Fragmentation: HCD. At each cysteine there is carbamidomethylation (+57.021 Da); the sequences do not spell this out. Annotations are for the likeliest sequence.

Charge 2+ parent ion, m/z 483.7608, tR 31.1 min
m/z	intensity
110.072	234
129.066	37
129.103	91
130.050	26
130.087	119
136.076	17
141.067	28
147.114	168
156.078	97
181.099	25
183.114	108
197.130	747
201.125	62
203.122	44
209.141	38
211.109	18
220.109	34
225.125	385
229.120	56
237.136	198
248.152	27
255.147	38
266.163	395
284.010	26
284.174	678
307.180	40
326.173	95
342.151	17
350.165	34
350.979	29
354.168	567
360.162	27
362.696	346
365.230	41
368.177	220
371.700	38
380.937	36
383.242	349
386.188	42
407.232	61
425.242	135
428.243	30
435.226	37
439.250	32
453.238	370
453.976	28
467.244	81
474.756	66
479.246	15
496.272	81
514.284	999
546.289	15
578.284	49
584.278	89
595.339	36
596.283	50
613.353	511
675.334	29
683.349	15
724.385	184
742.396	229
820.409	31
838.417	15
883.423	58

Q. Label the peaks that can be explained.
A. y1 147.114 | y2 284.174 | y3 383.242 | y4 514.284 | y5 613.353 | y5²⁺ 307.180 | y6 742.396 | y6²⁺ 371.700 | y7²⁺ 428.243 | b2 225.125 | b3 354.168 | b4 453.238 | b5 584.278 | b6 683.349 | b7 820.409 | y1-H2O 129.103 | y1-NH3 130.087 | y2-H2O 266.163 | y3-H2O 365.230 | y4-H2O 496.272 | y6-H2O 724.385 | y6-H2O²⁺ 362.696 | b4-H2O 435.226 | a2 197.130 | a3 326.173 | a4 425.242 | precursor-H2O²⁺ 474.756 | internal-EV-CO 201.125 | internal-VH-CO 209.141 | internal-EV-H2O 211.109 | internal-EV 229.120 | internal-VH 237.136 | internal-EVM-H2O 342.151 | internal-EVM 360.162 | internal-MVH 368.177 | internal-VMVH 467.244 | immonium H 110.072

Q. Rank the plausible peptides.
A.
#1 [Gln->pyro-Glu]-QLEVMVHK (0.99)